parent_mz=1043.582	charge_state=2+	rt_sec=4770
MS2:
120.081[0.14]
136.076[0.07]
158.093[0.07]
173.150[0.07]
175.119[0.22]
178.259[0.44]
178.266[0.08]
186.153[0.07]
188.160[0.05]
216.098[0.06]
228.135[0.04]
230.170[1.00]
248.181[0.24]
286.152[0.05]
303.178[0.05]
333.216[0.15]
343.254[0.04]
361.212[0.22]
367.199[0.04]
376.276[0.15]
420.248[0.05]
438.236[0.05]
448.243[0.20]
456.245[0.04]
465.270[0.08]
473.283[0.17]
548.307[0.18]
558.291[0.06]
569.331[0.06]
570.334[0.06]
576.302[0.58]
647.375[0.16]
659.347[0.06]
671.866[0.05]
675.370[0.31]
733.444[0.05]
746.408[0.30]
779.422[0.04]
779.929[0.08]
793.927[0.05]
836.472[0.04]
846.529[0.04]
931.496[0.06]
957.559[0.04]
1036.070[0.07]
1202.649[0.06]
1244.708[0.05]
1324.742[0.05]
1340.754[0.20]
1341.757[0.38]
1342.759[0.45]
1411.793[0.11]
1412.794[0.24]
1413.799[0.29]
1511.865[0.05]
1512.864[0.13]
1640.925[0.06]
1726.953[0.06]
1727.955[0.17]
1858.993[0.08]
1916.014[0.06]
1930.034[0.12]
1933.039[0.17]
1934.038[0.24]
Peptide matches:
1. (+229.16)-MSQVAPSLSALIGEAVGAR (99%)
Elemental formula: C87[13C]4H157N24[15N]O28S
Bond coverage: 9 of 18
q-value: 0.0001
Source protein: Nucleolar protein 56 (Nop56, G3H451)
Position in protein: 289-307
Protein's organism: Cricetulus griseus
Precursor neutral mass: 2085.149 Da
Annotation:
- 158.093: y1-NH3+
- 175.119: y1+
- 228.135: AVG internal
- 230.170: cleaved tag
- 286.152: y3-NH3+
- 303.178: y3+
- 333.216: a1+
- 361.212: b1+
- 420.248: a2+
- 448.243: b2+
- 456.245: PSLSA internal
- 473.283: y5+
- 548.307: a3+
- 558.291: b3-H2O+
- 569.331: PSLSAL internal
- 576.302: b3+
- 647.375: a4+
- 659.347: y7+
- 675.370: b4+
- 746.408: b5+
- 1340.754: y14+
- 1411.793: y15+

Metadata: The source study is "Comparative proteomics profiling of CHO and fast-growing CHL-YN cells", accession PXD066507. This sample is of Cricetulus griseus origin. Digestion enzyme: trypsin. Which instrument and fragmentation? Orbitrap Fusion Lumos and HCD.